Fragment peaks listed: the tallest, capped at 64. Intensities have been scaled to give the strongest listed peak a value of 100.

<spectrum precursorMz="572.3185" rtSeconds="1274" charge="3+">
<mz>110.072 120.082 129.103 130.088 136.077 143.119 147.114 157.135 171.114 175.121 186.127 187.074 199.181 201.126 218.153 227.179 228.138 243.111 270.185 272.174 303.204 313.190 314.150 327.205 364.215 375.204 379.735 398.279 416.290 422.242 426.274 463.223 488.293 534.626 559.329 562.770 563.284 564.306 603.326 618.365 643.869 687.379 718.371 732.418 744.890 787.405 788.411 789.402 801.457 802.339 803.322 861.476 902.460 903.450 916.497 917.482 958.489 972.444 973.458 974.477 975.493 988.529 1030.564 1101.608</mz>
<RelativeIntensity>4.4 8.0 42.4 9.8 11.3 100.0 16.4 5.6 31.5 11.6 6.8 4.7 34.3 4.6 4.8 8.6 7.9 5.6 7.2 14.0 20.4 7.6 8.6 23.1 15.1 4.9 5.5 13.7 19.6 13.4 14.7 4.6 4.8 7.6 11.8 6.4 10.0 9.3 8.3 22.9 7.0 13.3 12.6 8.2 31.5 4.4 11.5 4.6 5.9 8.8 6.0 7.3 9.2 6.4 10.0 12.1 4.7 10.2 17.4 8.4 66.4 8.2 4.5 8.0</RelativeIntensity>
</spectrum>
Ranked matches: {"LIDSGKIDDAKAELAR": "firm"}
Mods: none
Calculated mass: 1713.9261 Da
Bonds covered: 10 of 15
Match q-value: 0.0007
From protein: Heat resistance protein YfdX1 (C3Y92_06055, A0A4P6HIE6)
Measured neutral mass: 1713.934 Da
Residues the ladder does not order: G5-K6, A10-K11, E13-A15
Peak labels: 175.121 -> y1 | 199.181 -> a2 | 227.179 -> b2 | 379.735 -> y7^2+ | 488.293 -> y4 | 534.626 -> y15^3+ | 559.329 -> y5 | 643.869 -> y12^2+ | 687.379 -> y13^2+ | 744.890 -> y14^2+ | 988.529 -> y9 | 1101.608 -> y10

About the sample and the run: Label-free proteomics of sulfate-reducing bacteria grown on different alcohols as electron donors, with lactate as a non-alcohol control, to identify the alcohol dehydrogenases and aldehyde oxidoreductases used. Desulfofundulus kuznetsovii TPOSR was grown on methanol, ethanol, propanediols, butanol, pentanol and heptanol, with and without cobalt and vitamin B12. Desulfofundulus australicum and Solidesulfovibrio carbinolicus were grown on methanol, ethanol and lactate, in biological triplicates. Sample conditions: material: cells; genotype: wild type; treatment: electron donor: methanol; dose: 20 mM; medium: sulfate basal medium with cobalt and vitamin B12; time: mid-exponential phase. The proteins underwent trypsin digestion. Instrument: Orbitrap Exploris 480 (fragmentation by HCD).